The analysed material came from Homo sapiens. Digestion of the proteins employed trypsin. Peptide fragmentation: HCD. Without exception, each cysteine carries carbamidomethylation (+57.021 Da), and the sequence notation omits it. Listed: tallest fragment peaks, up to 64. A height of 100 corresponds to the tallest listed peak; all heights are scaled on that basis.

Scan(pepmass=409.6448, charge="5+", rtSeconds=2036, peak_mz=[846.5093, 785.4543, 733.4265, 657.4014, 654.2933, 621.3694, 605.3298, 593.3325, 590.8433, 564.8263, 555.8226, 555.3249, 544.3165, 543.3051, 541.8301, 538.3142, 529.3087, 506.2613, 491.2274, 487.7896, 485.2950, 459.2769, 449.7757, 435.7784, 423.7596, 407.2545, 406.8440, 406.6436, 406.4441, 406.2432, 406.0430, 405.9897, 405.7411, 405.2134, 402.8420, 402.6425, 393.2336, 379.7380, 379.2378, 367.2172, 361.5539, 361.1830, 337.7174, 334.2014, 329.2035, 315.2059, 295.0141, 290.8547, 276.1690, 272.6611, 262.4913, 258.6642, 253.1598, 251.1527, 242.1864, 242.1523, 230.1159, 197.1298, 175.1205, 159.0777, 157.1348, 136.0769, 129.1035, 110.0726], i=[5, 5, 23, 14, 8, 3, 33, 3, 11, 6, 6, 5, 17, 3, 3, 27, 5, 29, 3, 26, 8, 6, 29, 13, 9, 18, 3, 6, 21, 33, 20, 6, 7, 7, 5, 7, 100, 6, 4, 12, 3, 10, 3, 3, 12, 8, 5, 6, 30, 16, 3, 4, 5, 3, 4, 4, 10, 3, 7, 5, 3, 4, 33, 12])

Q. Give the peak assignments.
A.
175.1205	y1
276.1690	y2
405.2134	y3
506.2613	y4
605.3298	y5
733.4265	y6
367.2172	y6²⁺
846.5093	y7
423.7596	y7²⁺
459.2769	y8²⁺
487.7896	y9²⁺
538.3142	y10²⁺
407.2545	b3
544.3165	b4
272.6611	b4²⁺
657.4014	b5
329.2035	b5²⁺
785.4543	b6
393.2336	b6²⁺
262.4913	b6³⁺
449.7757	b7²⁺
485.2950	b8²⁺
529.3087	y10-H2O²⁺
564.8263	y11-H2O²⁺
621.3694	y12-H2O²⁺
555.3249	b10-H2O²⁺
555.8226	b10-NH3²⁺
590.8433	b11-H2O²⁺
406.0430	parent-H2O⁵⁺
406.2432	parent-NH3⁵⁺
159.0777	int(TG)
230.1159	int(ATG)
242.1523	int(IQ)
242.1864	int(IK)
251.1527	int(LH)
110.0726	H immonium
406.4441	parent-NH3⁵⁺ iso1
406.6436	parent-NH3⁵⁺ iso2
406.8440	parent-NH3⁵⁺ iso3

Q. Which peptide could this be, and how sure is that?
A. RLHHIQIATGAIKVTETR 99%

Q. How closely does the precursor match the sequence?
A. The m/z should be 409.6413 in theory, so the error is +8.5 ppm.

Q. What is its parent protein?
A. BMP/retinoic acid-inducible neural-specific protein 2 (BRINP2, Q9C0B6), residues 211 to 228.

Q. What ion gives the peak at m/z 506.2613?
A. The ion at m/z 506.2613 is y4, corresponding to the last 4 residues (TETR), charge 1+.

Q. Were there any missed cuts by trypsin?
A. 2 altogether: after R1 and K13.